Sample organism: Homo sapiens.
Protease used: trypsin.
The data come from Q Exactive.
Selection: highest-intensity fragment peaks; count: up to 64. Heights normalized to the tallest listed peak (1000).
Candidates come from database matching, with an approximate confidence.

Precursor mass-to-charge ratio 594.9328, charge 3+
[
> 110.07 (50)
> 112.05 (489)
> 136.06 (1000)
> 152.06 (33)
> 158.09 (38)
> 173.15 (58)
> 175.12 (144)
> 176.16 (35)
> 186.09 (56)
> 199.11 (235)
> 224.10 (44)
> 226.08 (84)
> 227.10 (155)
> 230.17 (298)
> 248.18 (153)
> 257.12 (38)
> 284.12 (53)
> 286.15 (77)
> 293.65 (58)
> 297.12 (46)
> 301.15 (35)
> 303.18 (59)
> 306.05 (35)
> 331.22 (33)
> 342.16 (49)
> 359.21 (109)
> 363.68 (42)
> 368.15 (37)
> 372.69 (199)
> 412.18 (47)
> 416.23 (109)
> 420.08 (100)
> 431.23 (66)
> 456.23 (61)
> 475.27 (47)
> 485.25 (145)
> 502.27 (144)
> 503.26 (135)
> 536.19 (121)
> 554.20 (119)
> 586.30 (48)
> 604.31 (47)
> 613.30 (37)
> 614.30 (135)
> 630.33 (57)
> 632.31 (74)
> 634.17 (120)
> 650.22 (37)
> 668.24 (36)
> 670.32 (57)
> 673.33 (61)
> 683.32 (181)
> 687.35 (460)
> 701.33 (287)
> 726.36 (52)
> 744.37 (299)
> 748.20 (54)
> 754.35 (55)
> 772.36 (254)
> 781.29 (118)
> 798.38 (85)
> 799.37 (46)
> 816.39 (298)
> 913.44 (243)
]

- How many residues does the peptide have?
  The peptide has 14 residues.

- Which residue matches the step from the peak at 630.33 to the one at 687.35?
  Subtraction gives 57.02, which matches the residue mass of glycine (G) (57.02).

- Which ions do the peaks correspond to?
  - y1-NH3, 158.09
- y1, 175.12
- int. GQ, 186.09
- int. PE-CO, 199.11
- int. PE, 227.10
- cleaved tag, 230.17
- int. QQ, 257.12
- int. PEG, 284.12
- y2-NH3, 286.15
- y2, 303.18
- a1, 331.22
- b1, 359.21
- int. PEGQ, 412.18
- b2, 416.23
- y3, 431.23
- a3, 475.27
- b3-H2O, 485.25
- y4, 502.27
- b3, 503.26
- a4, 604.31
- y5-NH3, 613.30
- b4-H2O, 614.30
- y5, 630.33
- b4, 632.31
- y6-NH3, 670.32
- y6, 687.35
- b5-H3PO4, 701.33
- b6-H3PO4, 772.36
- b5-H2O, 781.29
- y7-H2O, 798.38
- y7-NH3, 799.37
- y7, 816.39
- y8, 913.44

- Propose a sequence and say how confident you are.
  #1 (tmt)-EGSES(ph)APEGQAQQR 95%

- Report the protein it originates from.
  Y-box-binding protein 1 (YBX1, P67809), residues 172 to 185.